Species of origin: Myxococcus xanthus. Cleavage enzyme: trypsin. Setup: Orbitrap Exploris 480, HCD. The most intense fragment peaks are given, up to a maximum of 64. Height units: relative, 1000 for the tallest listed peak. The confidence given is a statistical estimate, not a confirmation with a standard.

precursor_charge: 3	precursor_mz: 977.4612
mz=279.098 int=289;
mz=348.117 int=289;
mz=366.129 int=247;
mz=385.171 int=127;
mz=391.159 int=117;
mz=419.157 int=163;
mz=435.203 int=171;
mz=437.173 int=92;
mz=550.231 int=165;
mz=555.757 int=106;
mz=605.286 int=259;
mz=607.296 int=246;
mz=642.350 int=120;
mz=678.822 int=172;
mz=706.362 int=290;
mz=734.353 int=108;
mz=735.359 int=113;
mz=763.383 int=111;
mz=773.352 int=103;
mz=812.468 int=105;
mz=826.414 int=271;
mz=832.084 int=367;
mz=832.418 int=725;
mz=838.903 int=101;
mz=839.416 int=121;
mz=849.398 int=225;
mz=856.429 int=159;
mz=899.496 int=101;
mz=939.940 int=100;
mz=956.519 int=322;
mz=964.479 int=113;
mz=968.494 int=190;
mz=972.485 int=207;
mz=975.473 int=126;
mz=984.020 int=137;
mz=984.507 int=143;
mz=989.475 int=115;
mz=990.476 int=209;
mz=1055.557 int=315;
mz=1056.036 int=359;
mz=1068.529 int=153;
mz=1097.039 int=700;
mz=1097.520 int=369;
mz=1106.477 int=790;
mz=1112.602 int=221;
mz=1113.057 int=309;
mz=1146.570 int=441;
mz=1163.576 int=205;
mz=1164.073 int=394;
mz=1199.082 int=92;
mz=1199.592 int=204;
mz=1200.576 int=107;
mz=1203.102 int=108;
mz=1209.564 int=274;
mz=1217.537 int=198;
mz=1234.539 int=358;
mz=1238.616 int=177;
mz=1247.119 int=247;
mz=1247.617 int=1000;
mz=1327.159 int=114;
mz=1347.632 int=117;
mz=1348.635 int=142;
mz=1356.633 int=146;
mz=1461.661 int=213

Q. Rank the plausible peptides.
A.
1. NHQGAVVGPDYAFLNLQGAEDAIDMER	99%

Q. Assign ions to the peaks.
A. 435.20 y(3), 550.23 y(4), 734.35 y(6), 1106.48 y(10), 1234.54 y(11), 1347.63 y(12), 1461.66 y(13), 1247.62 y(23)^2, 607.30 b(6), 706.36 b(7), 763.38 b(8), 975.47 b(10), 1209.56 b(12), 605.29 b(12)^2, 1356.63 b(13), 678.82 b(13)^2, 735.36 b(14)^2, 1348.64 y(12) 13C

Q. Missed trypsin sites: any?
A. No.

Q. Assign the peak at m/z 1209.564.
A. m/z 1209.564 is due to b(12), that is, the first 12 residues (NHQGAVVGPDYA), charge 1+.